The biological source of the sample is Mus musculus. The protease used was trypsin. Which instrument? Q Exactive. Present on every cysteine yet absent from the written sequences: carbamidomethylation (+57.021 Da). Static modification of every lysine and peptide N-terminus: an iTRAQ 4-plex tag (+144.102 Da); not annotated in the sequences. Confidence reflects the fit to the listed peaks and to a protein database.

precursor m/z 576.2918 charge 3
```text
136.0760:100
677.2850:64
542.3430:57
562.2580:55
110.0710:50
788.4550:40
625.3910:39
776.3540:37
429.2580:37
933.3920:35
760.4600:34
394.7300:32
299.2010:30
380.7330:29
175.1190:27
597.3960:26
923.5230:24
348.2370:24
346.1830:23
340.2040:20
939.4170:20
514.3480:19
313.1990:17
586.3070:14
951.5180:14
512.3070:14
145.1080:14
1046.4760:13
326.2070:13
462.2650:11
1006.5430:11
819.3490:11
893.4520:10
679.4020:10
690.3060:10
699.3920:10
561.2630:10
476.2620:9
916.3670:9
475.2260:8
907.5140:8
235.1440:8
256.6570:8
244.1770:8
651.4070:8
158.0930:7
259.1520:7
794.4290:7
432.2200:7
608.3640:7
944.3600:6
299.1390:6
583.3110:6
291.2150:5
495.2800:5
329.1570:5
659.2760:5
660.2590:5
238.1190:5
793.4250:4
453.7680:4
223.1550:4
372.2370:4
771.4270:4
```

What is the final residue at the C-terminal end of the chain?
It is arginine (R).

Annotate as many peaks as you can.
immonium Y	136.0760
y6	677.2850
y5	562.2580
b6	788.4550
b5	625.3910
y7	776.3540
a6	760.4600
b6^2	394.7300
y1	175.1190
a5	597.3960
a7	923.5230
y3	346.1830
y8	939.4170
b5^2	313.1990
b7	951.5180
b4	512.3070
intact tag	145.1080
b7^2	476.2620
y4	475.2260
b4^2	256.6570
y1-17	158.0930
b5-17	608.3640
b9^2	583.3110
b4-17	495.2800
y3-17	329.1570
y6-18	659.2760
y6-17	660.2590
y4^2	238.1190
b6-17	771.4270

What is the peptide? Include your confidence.
RGPGLYYVDSEGNR, 99%

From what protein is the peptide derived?
Proteasome subunit beta type-5 (Psmb5, O55234), residues 166 to 179.

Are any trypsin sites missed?
It contains 1, located after R1.

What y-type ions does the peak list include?
y1, y3, y4, y5, y6, y7 and y8.